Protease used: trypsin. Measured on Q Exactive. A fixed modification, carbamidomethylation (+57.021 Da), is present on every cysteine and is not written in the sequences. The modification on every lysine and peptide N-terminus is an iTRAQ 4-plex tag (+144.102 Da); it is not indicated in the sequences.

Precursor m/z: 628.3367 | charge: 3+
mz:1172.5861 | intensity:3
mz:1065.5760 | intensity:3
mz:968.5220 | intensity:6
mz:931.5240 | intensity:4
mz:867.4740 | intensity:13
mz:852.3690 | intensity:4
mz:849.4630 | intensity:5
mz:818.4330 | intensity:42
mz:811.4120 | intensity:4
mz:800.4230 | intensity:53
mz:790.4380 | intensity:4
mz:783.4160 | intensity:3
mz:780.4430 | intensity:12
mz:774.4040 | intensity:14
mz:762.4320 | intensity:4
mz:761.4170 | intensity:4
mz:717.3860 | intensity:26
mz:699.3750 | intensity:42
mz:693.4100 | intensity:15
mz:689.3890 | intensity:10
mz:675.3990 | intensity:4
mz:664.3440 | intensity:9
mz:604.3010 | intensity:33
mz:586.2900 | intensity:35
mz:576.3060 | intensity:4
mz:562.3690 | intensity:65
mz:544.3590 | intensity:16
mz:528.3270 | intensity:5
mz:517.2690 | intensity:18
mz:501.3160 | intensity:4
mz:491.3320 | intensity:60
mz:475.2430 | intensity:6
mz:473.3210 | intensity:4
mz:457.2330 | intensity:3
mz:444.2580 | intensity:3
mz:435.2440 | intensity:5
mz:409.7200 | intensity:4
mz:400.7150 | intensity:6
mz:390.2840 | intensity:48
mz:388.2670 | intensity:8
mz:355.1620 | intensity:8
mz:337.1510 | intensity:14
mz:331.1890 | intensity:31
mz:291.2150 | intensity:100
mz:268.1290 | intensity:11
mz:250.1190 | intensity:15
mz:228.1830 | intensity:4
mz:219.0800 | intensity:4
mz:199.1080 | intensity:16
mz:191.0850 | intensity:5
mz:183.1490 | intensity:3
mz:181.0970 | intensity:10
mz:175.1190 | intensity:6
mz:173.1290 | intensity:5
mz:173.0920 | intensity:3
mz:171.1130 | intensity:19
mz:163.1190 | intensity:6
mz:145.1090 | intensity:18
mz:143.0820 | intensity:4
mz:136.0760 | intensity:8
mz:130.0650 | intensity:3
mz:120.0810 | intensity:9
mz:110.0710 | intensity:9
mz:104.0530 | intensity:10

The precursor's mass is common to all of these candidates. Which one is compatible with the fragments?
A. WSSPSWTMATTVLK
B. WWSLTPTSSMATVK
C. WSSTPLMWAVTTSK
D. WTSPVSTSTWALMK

B fits best. The b and y ions that match come to 2 for A, 14 for B, 2 for C and 2 for D.

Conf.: 0.99
Annotated peaks: imm M at 104.05, tag ion at 145.11, internal TP-CO at 171.11, internal AT at 173.09, internal TP-H2O at 181.10, internal SM-CO at 191.09, internal TP at 199.11, internal SM at 219.08, y1 at 291.22, b1 at 331.19, y2 at 390.28, y3-H2O at 473.32, y3 at 491.33, b2 at 517.27, y4-H2O at 544.36, y4 at 562.37, a3 at 576.31, b3-H2O at 586.29, b3 at 604.30, y5-H2O at 675.40, a4 at 689.39, y5 at 693.41, b4-H2O at 699.38, b4 at 717.39, y6-H2O at 762.43, y6 at 780.44, a5 at 790.44, b5-H2O at 800.42, b5 at 818.43, y7-H2O at 849.46, y7 at 867.47, y8 at 968.52, y9 at 1065.58, b9-H2O at 1172.59